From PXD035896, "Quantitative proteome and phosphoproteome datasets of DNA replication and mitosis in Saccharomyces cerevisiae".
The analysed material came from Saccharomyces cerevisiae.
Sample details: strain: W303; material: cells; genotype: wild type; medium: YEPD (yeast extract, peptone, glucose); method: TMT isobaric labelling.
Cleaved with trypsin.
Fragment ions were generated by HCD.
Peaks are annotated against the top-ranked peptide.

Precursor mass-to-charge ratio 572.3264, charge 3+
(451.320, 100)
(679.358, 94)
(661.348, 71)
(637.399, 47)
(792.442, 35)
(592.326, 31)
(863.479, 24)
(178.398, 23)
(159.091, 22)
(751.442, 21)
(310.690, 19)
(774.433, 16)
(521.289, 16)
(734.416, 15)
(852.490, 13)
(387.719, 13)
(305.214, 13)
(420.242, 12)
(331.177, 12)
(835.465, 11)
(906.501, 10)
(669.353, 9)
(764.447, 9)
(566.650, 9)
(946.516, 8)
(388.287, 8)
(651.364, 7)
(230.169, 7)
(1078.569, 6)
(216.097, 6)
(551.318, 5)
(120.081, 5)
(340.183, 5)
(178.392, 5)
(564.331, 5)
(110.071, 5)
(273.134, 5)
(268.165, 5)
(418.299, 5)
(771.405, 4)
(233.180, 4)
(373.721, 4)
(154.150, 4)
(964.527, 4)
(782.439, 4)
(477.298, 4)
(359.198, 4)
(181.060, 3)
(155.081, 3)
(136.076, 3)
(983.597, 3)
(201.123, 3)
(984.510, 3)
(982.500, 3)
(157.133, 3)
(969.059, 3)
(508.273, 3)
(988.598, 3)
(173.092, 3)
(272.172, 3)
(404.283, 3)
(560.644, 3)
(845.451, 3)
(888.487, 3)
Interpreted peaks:
- internal-TA-H2O, 155.08
- Imm-W, 159.09
- internal-TA, 173.09
- internal-SL, 201.12
- internal-TN, 216.10
- cleaved tag, 305.21
- y2-NH3 2+, 310.69
- b1, 420.24
- y1, 451.32
- b2, 521.29
- a3, 564.33
- p-NH3 3+, 566.65
- b3, 592.33
- y2, 637.40
- a4, 651.36
- b4-H2O, 661.35
- b4, 679.36
- y3-NH3, 734.42
- y3, 751.44
- a5, 764.45
- b5-H2O, 774.43
- b5, 792.44
- y4-NH3, 835.47
- y4, 852.49
- b6, 863.48
- y5-NH3, 906.50
- b7-H2O, 946.52
- b7, 964.53
- b8, 1078.57
Interpretation: (+304.21)-DTASLATNWK(+304.21) (0.99)
Mods: a TMTpro tag on the N-terminus and a TMTpro tag on K10
Mass error: +1.6 ppm
Backbone bonds with an ion: 9 of 9
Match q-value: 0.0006
Protein: Zinc finger protein MSN4 (MSN4, P33749)
Organism: Saccharomyces cerevisiae
Observed mass: 1713.957 Da
Residues the ladder does not order: none